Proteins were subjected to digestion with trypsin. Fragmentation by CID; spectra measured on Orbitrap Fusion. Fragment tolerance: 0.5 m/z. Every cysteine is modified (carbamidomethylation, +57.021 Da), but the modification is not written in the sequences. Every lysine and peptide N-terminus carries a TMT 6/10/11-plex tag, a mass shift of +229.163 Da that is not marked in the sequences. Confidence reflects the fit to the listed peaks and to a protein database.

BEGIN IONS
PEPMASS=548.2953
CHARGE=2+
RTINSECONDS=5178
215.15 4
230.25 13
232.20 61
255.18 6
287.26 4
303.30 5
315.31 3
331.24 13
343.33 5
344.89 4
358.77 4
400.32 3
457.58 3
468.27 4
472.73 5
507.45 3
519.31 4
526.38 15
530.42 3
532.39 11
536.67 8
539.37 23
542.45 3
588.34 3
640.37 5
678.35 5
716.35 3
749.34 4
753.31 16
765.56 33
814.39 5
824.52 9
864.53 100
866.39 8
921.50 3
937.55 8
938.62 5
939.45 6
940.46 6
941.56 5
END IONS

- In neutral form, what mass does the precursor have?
  It is 1094.576 Da, since (m/z − 1.00728) × 2 gives that value.

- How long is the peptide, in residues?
  Length: 8 residues.

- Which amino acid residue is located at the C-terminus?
  Arginine, written R.

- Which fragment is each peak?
  215.15 -> y2-NH3, 232.20 -> y2, 315.31 -> a1, 343.33 -> b1, 519.31 -> a3, 530.42 -> b3-NH3, 539.37 -> prec-H2O 2+, 749.34 -> b5, 753.31 -> y7, 864.53 -> b6, 921.50 -> b7

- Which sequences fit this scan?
  IGFMADGR (99%)

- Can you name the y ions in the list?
  y2 and y7.